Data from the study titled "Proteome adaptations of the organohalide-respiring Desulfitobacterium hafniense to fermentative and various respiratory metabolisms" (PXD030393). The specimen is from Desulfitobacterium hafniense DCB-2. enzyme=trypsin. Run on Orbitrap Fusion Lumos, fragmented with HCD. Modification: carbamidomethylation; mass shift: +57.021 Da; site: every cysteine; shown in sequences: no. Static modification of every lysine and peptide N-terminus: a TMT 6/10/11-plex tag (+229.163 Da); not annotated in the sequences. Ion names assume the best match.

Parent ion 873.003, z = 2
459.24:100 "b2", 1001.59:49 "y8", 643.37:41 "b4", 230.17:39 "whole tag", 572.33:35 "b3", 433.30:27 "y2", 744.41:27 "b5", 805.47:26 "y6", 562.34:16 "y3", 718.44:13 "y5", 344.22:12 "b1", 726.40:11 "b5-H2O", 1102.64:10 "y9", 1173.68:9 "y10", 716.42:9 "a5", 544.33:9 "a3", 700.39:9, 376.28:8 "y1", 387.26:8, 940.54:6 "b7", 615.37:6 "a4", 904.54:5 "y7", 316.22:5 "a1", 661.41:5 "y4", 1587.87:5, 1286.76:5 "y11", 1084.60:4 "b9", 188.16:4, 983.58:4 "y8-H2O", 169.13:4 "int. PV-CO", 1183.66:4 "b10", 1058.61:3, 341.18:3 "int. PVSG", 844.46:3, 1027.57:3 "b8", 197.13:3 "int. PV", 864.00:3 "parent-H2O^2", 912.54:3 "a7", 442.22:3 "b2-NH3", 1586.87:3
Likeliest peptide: NDIATPVSGVEGK
Confidence: 99%
Formula: C70[13C]8H131N17[15N]2O25
Backbone bonds with an ion: 12 of 12
Measured neutral mass: 1743.991 Da